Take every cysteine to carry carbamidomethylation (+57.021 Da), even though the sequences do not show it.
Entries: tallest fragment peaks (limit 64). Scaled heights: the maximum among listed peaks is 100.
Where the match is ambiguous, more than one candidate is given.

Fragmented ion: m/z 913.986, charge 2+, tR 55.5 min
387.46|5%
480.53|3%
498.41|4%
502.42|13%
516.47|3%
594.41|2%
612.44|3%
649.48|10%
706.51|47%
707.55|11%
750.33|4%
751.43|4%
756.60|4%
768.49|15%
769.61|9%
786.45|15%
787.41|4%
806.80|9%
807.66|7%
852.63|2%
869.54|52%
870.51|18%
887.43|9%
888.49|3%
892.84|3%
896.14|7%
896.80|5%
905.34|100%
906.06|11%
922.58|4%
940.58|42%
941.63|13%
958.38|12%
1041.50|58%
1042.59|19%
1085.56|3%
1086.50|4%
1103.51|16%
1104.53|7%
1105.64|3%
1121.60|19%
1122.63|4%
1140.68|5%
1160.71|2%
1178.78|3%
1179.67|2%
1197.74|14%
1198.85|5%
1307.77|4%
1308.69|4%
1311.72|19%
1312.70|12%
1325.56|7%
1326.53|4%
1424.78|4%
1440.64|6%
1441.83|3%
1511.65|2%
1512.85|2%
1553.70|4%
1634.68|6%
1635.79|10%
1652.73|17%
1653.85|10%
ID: TLTSLNGVTAYGFDLVR
Estimated probability: 0.99
Alternative assignments: none found
Modifications: none | Chemical formula: C82H131N21O26 | Theoretical neutral mass: 1825.9574 Da | Share of listed intensity explained: 84% | Bond coverage: 15 of 16 | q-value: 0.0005 | Order taken from the database: T1-L2
Fragment annotation: 387.46 is y3+ | 502.42 is y4+ | 649.48 is y5+ | 706.51 is y6+ | 869.54 is y7+ | 940.58 is y8+ | 1041.50 is y9+ | 1140.68 is y10+ | 1197.74 is y11+ | 1311.72 is y12+ | 1424.78 is y13+ | 1511.65 is y14+ | 756.60 is y14++ | 806.80 is y15++ | 516.47 is b5+ | 786.45 is b8+ | 887.43 is b9+ | 958.38 is b10+ | 1121.60 is b11+ | 1178.78 is b12+ | 1325.56 is b13+ | 1440.64 is b14+ | 1553.70 is b15+ | 1652.73 is b16+ | 922.58 is y8-H2O+ | 498.41 is b5-H2O+ | 612.44 is b6-H2O+ | 768.49 is b8-H2O+ | 1103.51 is b11-H2O+ | 1160.71 is b12-H2O+ | 1307.77 is b13-H2O+ | 1635.79 is b16-NH3+ | 905.34 is prec-H2O++ | 707.55 is y6+ isotope | 769.61 is b8-H2O+ isotope | 787.41 is b8+ isotope | 888.49 is b9+ isotope | 1042.59 is y9+ isotope | 1198.85 is y11+ isotope | 1312.70 is y12+ isotope | 1326.53 is b13+ isotope | 1441.83 is b14+ isotope | 1653.85 is b16+ isotope

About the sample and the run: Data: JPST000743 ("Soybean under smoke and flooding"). Sample conditions: organism: Glycine max. Proteins were proteolysed with trypsin. Mass spectrometer: LTQ Orbitrap. Low-resolution MS/MS; allow 0.5 m/z on fragment masses.